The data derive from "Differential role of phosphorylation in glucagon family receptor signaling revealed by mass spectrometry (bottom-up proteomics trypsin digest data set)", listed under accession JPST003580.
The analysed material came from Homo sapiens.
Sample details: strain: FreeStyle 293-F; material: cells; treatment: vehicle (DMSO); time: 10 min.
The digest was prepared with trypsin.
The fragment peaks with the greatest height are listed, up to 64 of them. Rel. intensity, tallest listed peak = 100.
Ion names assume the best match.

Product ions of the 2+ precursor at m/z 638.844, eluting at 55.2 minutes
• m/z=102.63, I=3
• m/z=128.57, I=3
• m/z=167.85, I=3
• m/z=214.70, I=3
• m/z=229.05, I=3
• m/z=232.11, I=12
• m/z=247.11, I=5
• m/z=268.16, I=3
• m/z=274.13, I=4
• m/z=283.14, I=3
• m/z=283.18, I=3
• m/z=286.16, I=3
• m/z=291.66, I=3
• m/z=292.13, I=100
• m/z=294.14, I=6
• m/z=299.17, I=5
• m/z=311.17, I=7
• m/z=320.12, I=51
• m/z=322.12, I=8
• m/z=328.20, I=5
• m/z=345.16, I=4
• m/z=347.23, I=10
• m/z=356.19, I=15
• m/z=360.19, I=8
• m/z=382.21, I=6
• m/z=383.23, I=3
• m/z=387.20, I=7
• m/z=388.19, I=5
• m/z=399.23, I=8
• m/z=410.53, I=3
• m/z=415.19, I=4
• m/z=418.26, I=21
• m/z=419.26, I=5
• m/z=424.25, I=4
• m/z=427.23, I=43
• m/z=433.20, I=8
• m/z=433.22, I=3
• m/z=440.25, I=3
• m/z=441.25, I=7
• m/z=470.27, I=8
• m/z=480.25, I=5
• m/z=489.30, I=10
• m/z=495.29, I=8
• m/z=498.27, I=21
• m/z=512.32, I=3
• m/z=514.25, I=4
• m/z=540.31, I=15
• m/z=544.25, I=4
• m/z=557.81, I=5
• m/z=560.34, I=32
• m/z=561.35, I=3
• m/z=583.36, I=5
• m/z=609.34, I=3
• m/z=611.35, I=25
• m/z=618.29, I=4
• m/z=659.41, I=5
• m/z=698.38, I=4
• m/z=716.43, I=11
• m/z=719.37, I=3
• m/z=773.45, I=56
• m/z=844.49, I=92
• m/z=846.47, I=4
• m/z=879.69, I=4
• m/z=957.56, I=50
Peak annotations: 347.23 (y3), 418.26 (y4), 489.30 (y5), 560.34 (y6), 659.41 (y7), 716.43 (y8), 773.45 (y9), 844.49 (y10), 957.56 (y11), 320.12 (b2), 433.20 (b3), 618.29 (b6), 415.19 (b3-H2O), 292.13 (a2)
Interpretation: [Carbamidomethyl]-DFLAGGVAAAISK (prob. 0.55) / D[Carbamidomethyl]FLAGGVAAAISK (prob. 0.10)